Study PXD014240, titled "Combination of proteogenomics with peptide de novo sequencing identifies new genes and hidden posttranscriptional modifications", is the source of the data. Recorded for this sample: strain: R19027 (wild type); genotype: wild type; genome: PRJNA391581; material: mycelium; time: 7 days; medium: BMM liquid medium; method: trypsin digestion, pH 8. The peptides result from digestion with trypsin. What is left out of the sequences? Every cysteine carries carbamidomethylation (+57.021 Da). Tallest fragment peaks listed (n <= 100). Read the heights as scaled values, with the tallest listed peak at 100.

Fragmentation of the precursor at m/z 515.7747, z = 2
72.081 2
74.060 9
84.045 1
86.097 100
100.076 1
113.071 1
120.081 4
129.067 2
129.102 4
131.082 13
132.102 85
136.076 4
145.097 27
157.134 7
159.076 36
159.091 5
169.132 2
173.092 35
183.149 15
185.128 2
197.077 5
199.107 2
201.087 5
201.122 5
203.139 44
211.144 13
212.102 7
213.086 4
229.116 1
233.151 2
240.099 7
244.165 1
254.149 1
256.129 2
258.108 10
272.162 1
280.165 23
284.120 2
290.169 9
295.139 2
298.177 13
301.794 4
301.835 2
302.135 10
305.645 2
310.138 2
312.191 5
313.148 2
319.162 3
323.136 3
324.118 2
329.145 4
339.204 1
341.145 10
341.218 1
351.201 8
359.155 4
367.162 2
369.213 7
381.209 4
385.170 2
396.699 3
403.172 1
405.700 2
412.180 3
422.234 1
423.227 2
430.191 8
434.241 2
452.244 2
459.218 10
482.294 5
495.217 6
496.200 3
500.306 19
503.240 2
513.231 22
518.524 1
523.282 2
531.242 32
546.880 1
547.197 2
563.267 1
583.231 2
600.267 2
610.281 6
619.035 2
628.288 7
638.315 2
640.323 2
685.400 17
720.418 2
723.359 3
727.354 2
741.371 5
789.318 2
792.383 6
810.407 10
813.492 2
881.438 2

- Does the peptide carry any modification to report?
  No modification to report.

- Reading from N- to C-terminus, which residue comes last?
  That is leucine or isoleucine (L/I).

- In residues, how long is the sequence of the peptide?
  10 residues.

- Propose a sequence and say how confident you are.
  TAEQTPLSAL
Confidence in the match: 0.99

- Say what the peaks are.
  y1	132.102
y2	203.139
y3	290.169
y5	500.306
b2	173.092
b3	302.135
b4	430.191
b5	531.242
b6	628.288
b7	741.371
y2-H2O	185.128
y3-H2O	272.162
y5-H2O	482.294
b3-H2O	284.120
b4-H2O	412.180
b5-H2O	513.231
b6-H2O	610.281
b7-H2O	723.359
b8-H2O	810.407
b9-H2O	881.438
a1	74.060
a2	145.097
int SA-CO	131.082
int SA	159.076
int PL-CO	183.149
int TP	199.107
int AE	201.087
int LS	201.122
int PL	211.144
int EQ-H2O	240.099
int EQ	258.108
int PLS-H2O	280.165
int PLS	298.177
int TPL	312.191
int AEQ	329.145
int EQT-H2O	341.145
int EQT	359.155
int PLSA	369.213
imm E-H2O	84.045
imm L/I	86.097

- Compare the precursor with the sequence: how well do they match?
  From the calculated m/z, 515.7744, an error of +0.6 ppm follows.